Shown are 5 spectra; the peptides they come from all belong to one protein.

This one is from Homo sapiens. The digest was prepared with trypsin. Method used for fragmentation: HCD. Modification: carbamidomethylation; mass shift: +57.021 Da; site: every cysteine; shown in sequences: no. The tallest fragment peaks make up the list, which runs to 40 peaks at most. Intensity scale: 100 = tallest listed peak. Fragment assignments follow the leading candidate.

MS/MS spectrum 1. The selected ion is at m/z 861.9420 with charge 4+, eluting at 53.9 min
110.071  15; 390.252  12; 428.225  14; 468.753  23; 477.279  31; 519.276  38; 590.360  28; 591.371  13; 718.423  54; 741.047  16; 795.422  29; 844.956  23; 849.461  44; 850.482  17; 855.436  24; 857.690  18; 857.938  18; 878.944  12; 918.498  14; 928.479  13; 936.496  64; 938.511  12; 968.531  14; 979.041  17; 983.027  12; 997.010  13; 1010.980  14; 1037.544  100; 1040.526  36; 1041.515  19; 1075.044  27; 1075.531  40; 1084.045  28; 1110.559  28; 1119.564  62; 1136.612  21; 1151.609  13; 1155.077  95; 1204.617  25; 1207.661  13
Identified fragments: 390.252: y3 +SKR | 477.279: y4 +S | 590.360: y5 +I | 718.423: y6 +Q | 849.461: y7 +M | 936.496: y8 +S | 468.753: y8++ | 1037.544: y9 +T | 519.276: y9++ | 1136.612: y10 +V | 1207.661: y11 +A | 878.944: y16++ | 928.479: y17++ +V | 997.010: y18++ +H | 855.436: b9 | 428.225: b9++ | 968.531: b10 +L | 795.422: b15++ | 844.956: b16++ +V | 918.498: b17++ +F | 983.027: b18++ +E | 1040.526: b19++ +D | 1084.045: b20++ +S | 1119.564: b21++ +A | 1155.077: b22++ +A | 1204.617: b23++ +V | 1075.044: b20-H2O++ | 1075.531: b20-NH3++ | 1110.559: b21-H2O++ | 857.690: p-NH3++++ | 110.071: H immonium | 857.938: p-NH3++++ iso1
Rank 1: GSRPSAEGLLLEELHVFEDSAAVTSMQISSKR
ID confidence: confident
Alternative assignments: none found

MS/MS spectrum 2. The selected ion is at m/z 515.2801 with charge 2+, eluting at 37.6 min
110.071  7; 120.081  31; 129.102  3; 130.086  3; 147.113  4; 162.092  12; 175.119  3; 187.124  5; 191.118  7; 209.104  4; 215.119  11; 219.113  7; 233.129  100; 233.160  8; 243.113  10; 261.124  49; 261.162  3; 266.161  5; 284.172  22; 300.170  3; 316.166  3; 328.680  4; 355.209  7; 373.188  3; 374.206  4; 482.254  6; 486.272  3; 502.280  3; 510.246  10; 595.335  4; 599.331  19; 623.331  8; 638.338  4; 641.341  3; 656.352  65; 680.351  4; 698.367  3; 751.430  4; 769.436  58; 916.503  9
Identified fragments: 147.113: y1 +K | 284.172: y2 +H | 355.209: y3 +A | 502.280: y4 +F | 599.331: y5 +P | 300.170: y5++ | 656.352: y6 +G | 328.680: y6++ | 769.436: y7 +L | 916.503: y8 +F | 261.124: b2 +(+42.01)-AF | 374.206: b3 +L | 129.102: y1-H2O | 130.086: y1-NH3 | 266.161: y2-H2O | 243.113: b2-H2O | 233.129: a2 | 191.118: internal FA-CO | 209.104: internal AH | 219.113: internal FA | 261.162: internal FL | 316.166: internal PFA | 373.188: internal GPFA | 110.071: H immonium | 120.081: F immonium
Rank 1: (+42.01)-AFLGPFAHK
ID confidence: confident
Alternative assignments: none found

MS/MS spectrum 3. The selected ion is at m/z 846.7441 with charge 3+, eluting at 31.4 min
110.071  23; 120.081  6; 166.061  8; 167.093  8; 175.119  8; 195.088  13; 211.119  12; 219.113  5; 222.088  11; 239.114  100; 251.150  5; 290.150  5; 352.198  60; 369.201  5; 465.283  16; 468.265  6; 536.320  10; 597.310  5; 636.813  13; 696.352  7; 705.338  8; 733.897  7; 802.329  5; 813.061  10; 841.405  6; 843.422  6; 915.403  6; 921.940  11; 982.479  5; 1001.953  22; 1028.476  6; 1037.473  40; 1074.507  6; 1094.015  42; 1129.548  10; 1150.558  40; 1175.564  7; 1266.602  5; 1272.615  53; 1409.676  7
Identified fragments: 175.119: y1 +R | 369.201: y3 +GH | 468.265: y4 +V | 597.310: y5 +E | 1074.507: y9 | 1175.564: y10 +T | 1272.615: y11 +P | 636.813: y11++ | 1409.676: y12 +H | 705.338: y12++ | 1001.953: y18++ | 1037.473: y19++ +A | 1094.015: y20++ +L | 1150.558: y21++ +L | 813.061: y22+++ +H | 239.114: b2 +TH | 352.198: b3 +L | 465.283: b4 +L | 536.320: b5 +A | 696.352: b6 +C | 982.479: b10 | 1129.548: b11 +F | 1266.602: b12 +H | 1028.476: y19-H2O++ | 211.119: a2 | 167.093: internal GH-CO | 195.088: internal GH | 219.113: internal AF | 251.150: internal HL | 110.071: H immonium | 120.081: F immonium
Rank 1: THLLACGTGAFHPTCAFVEVGHR
ID confidence: confident
Alternative assignments: none found

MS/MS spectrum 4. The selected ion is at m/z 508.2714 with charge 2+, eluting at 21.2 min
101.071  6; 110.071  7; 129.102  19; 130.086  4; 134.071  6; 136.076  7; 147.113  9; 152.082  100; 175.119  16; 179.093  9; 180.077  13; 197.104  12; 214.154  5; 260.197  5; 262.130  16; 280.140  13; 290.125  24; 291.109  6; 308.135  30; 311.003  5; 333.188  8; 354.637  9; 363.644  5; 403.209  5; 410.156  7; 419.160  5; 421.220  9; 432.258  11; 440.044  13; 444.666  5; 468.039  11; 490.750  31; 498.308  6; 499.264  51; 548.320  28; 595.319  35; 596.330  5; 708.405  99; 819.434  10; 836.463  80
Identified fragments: 175.119: y1 +R | 333.188: y3 +AS | 432.258: y4 +V | 595.319: y5 +Y | 708.405: y6 +L | 836.463: y7 +Q | 180.077: b1 +(+42.01)-H | 308.135: b2 +Q | 421.220: b3 +L | 819.434: y7-NH3 | 290.125: b2-H2O | 291.109: b2-NH3 | 403.209: b3-H2O | 152.082: a1 | 280.140: a2 | 499.264: p-H2O++ | 101.071: Q immonium | 110.071: H immonium | 136.076: Y immonium
Rank 1: (+42.01)-HQLYVASR
ID confidence: confident
Alternative assignments: none found

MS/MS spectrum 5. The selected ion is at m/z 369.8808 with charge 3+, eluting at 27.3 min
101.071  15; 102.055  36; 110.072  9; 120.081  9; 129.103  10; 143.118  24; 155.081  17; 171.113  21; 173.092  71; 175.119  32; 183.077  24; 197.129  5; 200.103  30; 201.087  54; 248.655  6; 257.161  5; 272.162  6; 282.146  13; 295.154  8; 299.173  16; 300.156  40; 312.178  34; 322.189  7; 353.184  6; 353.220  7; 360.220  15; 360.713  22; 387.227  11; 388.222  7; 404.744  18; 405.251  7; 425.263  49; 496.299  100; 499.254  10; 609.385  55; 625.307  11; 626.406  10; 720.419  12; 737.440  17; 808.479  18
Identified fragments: 175.119: y1 +R | 312.178: y2 +H | 425.263: y3 +L | 496.299: y4 +A | 248.655: y4++ | 609.385: y5 +I | 737.440: y6 +Q | 808.479: y7 +A | 404.744: y7++ | 201.087: b2 +(+42.01)-SA | 300.156: b3 +V | 499.254: b5 +AQ | 295.154: y2-NH3 | 720.419: y6-NH3 | 360.713: y6-NH3++ | 183.077: b2-H2O | 282.146: b3-H2O | 353.184: b4-H2O | 102.055: a1 | 173.092: a2 | 272.162: a3 | 143.118: internal AV-CO | 171.113: internal AV | 200.103: internal AQ | 299.173: internal VAQ | 322.189: internal ALH | 101.071: Q immonium | 110.072: H immonium
Rank 1: (+42.01)-SAVAQIALHR
ID confidence: confident
Alternative assignments: none found

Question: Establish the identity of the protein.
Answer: Semaphorin-3B (SEMA3B, Q13214).

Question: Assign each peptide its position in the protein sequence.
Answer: THLLACGTGAFHPTCAFVEVGHR (126-148), AFLGPFAHK (350-358), GSRPSAEGLLLEELHVFEDSAAVTSMQISSKR (466-497), HQLYVASR (498-505), SAVAQIALHR (506-515).

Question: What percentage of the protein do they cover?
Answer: In residues: 82 of 749, or 11%.